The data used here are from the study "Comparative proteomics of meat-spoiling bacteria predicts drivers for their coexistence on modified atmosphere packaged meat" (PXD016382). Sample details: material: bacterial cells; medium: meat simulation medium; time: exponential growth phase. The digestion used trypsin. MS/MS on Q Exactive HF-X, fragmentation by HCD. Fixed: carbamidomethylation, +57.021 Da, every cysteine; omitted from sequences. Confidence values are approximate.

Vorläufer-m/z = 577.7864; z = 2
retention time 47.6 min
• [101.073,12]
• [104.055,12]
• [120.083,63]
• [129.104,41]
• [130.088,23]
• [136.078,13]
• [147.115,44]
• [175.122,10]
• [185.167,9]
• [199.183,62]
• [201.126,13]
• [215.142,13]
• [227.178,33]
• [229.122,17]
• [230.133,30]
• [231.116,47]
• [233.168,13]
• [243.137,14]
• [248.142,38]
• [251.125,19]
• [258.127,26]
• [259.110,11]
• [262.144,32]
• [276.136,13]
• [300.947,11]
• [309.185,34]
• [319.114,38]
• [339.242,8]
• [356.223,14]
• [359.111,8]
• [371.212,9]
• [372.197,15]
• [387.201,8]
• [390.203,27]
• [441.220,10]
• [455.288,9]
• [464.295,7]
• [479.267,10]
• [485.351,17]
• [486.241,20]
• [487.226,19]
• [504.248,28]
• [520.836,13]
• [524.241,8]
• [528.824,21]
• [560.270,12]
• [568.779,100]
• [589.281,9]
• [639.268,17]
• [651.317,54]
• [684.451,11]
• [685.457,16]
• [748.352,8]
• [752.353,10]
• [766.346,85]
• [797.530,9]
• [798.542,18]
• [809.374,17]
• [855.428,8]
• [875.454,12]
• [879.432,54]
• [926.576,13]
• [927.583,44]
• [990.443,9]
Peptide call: QFLDFNGADK
Confidence: 0.99
Other possibilities: none
Mods: none; Chemical formula: C52H75N13O17; Bonds covered: 7 of 9; Precursor neutral mass: 1153.558 Da
Identified fragments: 101.073 a1; 120.083 imm. F; 129.104 y1-H2O; 130.088 y1-NH3; 147.115 y1; 201.126 internal-LD-CO; 229.122 internal-LD; 248.142 a2; 258.127 b2-H2O; 259.110 b2-NH3; 262.144 y2; 276.136 b2; 371.212 b3-H2O; 372.197 b3-NH3; 390.203 y4; 486.241 b4-H2O; 487.226 b4-NH3; 504.248 b4; 568.779 prec-H2O²⁺; 651.317 b5; 766.346 y7; 879.432 y8; 990.443 b9-H2O